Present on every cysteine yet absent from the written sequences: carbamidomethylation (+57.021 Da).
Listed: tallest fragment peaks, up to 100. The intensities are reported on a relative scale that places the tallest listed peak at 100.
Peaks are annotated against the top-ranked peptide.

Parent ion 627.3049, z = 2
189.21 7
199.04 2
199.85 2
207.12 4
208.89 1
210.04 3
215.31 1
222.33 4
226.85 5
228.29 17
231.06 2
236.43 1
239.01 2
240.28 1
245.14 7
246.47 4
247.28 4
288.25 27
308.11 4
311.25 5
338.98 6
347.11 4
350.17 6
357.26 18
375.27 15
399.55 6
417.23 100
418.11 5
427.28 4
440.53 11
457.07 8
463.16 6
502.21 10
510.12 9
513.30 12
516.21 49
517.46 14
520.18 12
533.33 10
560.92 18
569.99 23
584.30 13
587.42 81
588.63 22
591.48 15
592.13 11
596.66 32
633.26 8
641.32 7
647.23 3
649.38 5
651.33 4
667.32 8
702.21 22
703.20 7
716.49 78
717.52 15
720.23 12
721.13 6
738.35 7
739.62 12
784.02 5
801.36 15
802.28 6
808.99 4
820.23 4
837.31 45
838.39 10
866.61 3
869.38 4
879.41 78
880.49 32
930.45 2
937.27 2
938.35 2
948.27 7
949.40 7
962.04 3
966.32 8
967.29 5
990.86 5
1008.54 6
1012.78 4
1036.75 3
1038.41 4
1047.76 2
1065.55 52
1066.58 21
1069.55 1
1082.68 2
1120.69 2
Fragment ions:
- 288.25: y2 +LR
- 417.23: y3 +E
- 516.21: y4 +V
- 587.42: y5 +A
- 716.49: y6 +E
- 879.41: y7 +Y
- 440.53: y7^2
- 1008.54: y8 +E
- 1065.55: y9 +G
- 533.33: y9^2
- 189.21: b2 +ST
- 375.27: b4 +GE
- 667.32: b6 +YE
- 738.35: b7 +A
- 837.31: b8 +V
- 966.32: b9 +E
- 228.29: b3-18
- 357.26: b4-18
- 520.18: b5-18
- 649.38: b6-18
- 720.23: b7-18
- 948.27: b9-18
- 347.11: a4
- 418.11: y3 M+1
- 717.52: y6 M+1
- 721.13: b7-18 M+1
- 838.39: b8 M+1
- 880.49: y7 M+1
- 967.29: b9 M+1
- 1066.58: y9 M+1
Top candidate: STGEYEAVELR (confidence 99%)
Modified residues: none
Molecular formula: C53H84N14O21
Theoretical neutral mass: 1252.5935 Da
Intensity explained: 65%
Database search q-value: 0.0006
Taxon: Bacillus subtilis
Measured neutral mass: 1252.595 Da
Cleavage: one end was not made by the enzyme

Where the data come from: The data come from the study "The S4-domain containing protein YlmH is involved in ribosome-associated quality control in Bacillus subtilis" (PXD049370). The sample was prepared from Bacillus subtilis subsp. subtilis str. 168. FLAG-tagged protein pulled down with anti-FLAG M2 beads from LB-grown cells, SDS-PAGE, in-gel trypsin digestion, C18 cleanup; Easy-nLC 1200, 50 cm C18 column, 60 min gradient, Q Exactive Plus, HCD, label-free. Recorded for this sample: strain: 168; material: cells; medium: LB; extract: anti-FLAG affinity pull-down, in-gel tryptic digest. The proteins had been digested by trypsin. Run on Q Exactive Plus. The fragment scans are low resolution (about ±0.5 m/z).